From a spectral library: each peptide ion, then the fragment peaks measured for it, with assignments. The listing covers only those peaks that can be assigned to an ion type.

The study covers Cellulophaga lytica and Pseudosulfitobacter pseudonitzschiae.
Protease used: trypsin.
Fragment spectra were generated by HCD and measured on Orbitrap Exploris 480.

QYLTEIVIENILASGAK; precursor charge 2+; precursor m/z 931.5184
136.076 45 Y immonium
147.113 42 y(1)
197.129 42 int(LT-H2O)
213.088 55 int(TE-H2O)
215.140 50 int(LT)
231.097 82 int(TE)
264.134 438 a(2)
274.119 133 b(2)-H2O
275.102 55 b(2)-NH3
275.172 59 y(3)
292.129 423 b(2)
326.171 49 int(LTE-H2O)
344.182 122 int(LTE)
357.177 44 int(IEN)
362.203 193 y(4)
387.203 119 b(3)-H2O
388.187 135 b(3)-NH3
405.214 416 b(3)
433.241 210 y(5)
443.250 36 int(TEIV)
457.265 45 int(LTEI)
488.251 87 b(4)-H2O
489.235 228 b(4)-NH3
506.259 73 b(4)
507.247 41 int(YLTE)
546.325 207 y(6)
617.294 216 b(5)-H2O
618.280 150 b(5)-NH3
635.303 161 b(5)
659.413 68 y(7)
720.393 40 a(6)
730.378 122 b(6)-H2O
731.362 117 b(6)-NH3
748.389 109 b(6)
773.452 271 y(8)
829.448 76 b(7)-H2O
830.430 85 b(7)-NH3
847.458 58 b(7)
884.485 55 y(9)-H2O
902.496 500 y(9)
922.513 539 precursor-H2O^2+
1015.579 825 y(10)
1114.646 999 y(11)
1227.733 565 y(12)
1356.775 344 y(13)
1439.816 36 y(14)-H2O
1457.824 491 y(14)
1570.912 198 y(15)
Certainty: near certain